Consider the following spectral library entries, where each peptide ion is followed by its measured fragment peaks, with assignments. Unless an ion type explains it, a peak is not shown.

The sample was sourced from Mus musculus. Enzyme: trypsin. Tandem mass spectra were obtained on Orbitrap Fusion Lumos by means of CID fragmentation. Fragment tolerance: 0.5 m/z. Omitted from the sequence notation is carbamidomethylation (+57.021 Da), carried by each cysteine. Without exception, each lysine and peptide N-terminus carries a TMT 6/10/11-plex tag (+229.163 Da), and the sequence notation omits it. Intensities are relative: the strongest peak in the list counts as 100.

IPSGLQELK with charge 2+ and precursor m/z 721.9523
315.17 13 a1
343.20 31 b1
359.15 3 y1-NH3
376.20 10 y1
489.25 9 y2
550.82 11 y8^2+
618.39 8 y3
697.47 5 b5
712.95 24 precursor-H2O^2+
746.43 6 y4
825.48 3 b6
916.57 3 y6
954.49 7 b7
1067.48 9 b8
1082.63 3 y8-H2O
1100.61 100 y8
1101.59 17 y8 isotope
Posterior probability: 99%

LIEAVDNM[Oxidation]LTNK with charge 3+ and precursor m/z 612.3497
376.28 23 y1
377.28 4 y1 isotope
483.22 6 y6^2+
490.33 29 y2
491.34 10 y2 isotope
531.87 9 y7-H2O^2+
540.90 5 y7^2+
566.41 100 b8^2+
568.39 8 b3-NH3
574.31 7 y3-NH3
585.29 17 b3
586.30 4 b3 isotope
590.21 9 y8^2+
591.35 56 y3
592.15 19 y3 isotope
622.98 8 b9^2+
664.65 19 b10-H2O^2+
673.47 28 b10^2+
704.43 13 y4
705.30 5 y4 isotope
755.48 14 b5
870.49 7 b6
984.53 5 b7
1131.56 6 b8
1132.62 5 b8 isotope
Posterior probability: 99%

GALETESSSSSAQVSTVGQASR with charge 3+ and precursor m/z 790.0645
333.23 6 y3
461.21 9 y4
518.30 43 y5
519.23 5 y5 isotope
617.34 8 y6
668.92 6 b12^2+
718.40 10 y7
726.43 6 y15^2+
805.38 24 y8
806.42 9 y8 isotope
826.00 9 b15^2+
830.42 10 b6
867.53 10 b16-H2O^2+
904.42 9 y9
917.18 100 b17-H2O^2+
926.09 5 b17^2+
954.74 12 b18^2+
1032.55 7 y10
1054.23 33 b20^2+
1091.45 6 b9
1097.63 15 b21^2+
1336.64 5 b12
Posterior probability: 99%